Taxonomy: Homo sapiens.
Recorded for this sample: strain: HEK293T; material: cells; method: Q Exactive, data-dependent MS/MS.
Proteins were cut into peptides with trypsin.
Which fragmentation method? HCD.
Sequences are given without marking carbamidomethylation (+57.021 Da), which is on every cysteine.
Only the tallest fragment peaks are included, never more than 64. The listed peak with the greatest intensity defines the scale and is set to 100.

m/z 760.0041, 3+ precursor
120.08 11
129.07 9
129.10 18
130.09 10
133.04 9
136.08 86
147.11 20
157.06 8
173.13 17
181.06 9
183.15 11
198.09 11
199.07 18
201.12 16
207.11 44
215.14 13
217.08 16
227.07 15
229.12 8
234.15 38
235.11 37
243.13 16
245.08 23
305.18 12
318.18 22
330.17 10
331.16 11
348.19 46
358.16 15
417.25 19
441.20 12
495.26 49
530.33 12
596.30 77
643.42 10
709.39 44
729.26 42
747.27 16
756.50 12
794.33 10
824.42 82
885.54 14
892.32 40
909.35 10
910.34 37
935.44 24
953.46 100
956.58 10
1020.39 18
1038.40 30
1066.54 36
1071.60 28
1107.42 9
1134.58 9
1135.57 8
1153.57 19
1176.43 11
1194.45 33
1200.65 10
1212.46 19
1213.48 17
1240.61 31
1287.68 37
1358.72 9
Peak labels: 120.08 immonium F, 129.10 y1-H2O+, 130.09 y1-NH3+, 133.04 immonium C(cam), 136.08 immonium Y, 147.11 y1+, 173.13 internal SL-CO, 201.12 internal SL, 215.14 internal LT, 217.08 a2+, 227.07 b2-H2O+, 229.12 internal DL, 234.15 y2+, 243.13 internal LE, 245.08 b2+, 330.17 internal SLE, 331.16 y3-NH3+, 348.19 y3+, 358.16 internal LED, 495.26 y4+, 596.30 y5+, 709.39 y6+, 729.26 b6-H2O+, 747.27 b6+, 824.42 y7+, 892.32 b7-H2O+, 910.34 b7+, 935.44 y8-H2O+, 953.46 y8+, 1020.39 b8-H2O+, 1038.40 b8+, 1066.54 y9+, 1107.42 b9-H2O+, 1135.57 y10-H2O+, 1153.57 y10+, 1194.45 b10-H2O+, 1212.46 b10+, 1240.61 y11+
What it could be:
1. EDACRDYQSSLEDLTFNSK, 0.99
Formula: C94H144N26O38S | Monoisotopic mass: 2276.9856 Da | Mass error: +2.2 ppm | Bond coverage: 14 of 18 | Source protein: Pre-mRNA cleavage complex 2 protein Pcf11 (PCF11, O94913) | Protein's organism: Homo sapiens | Observed mass: 2276.990 Da | Residues whose order the peaks leave open: E1-D2, A3-D6